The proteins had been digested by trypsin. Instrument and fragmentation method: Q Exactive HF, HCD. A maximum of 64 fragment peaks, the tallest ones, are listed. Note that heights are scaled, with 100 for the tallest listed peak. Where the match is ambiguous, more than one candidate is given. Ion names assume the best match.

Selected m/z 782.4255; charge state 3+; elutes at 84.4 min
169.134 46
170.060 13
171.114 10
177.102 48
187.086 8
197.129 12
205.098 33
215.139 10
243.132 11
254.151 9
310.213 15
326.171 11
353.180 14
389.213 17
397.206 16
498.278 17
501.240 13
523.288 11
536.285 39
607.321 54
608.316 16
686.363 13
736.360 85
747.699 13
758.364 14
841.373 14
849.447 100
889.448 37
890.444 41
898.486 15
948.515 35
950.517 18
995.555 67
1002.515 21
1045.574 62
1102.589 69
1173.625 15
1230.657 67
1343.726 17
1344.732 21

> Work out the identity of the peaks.
169.13: internal PV-CO; 171.11: internal LG; 177.10: a2+; 187.09: b2-H2O+; 197.13: internal PV; 205.10: b2+; 215.14: internal LE-CO; 243.13: internal LE; 254.15: internal GPV; 310.21: internal PVL; 389.21: y4+; 501.24: b6-H2O+; 523.29: y10++; 536.29: y5+; 607.32: y6+; 736.36: y7+; 849.45: y8+; 889.45: b9+; 890.44: b9+ M+1; 948.52: y9+; 1002.52: b10+; 1045.57: y10+; 1102.59: y11+; 1173.63: y12+; 1230.66: y13+; 1343.73: y14+; 1344.73: y14+ M+1

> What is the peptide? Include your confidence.
GFASGVEQIILGAGPVLEAFGNAK, confident

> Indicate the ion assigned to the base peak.
The peak at m/z 849.447 comes from y8+, that is, the last 8 residues (LEAFGNAK), charge 1+.

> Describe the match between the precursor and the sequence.
Calculated m/z: 782.4215; error: +5.1 ppm.

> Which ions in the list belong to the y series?
y4, y5, y6, y7, y8, y9, y10, y11, y12, y13 and y14.

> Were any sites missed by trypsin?
The peptide contains none.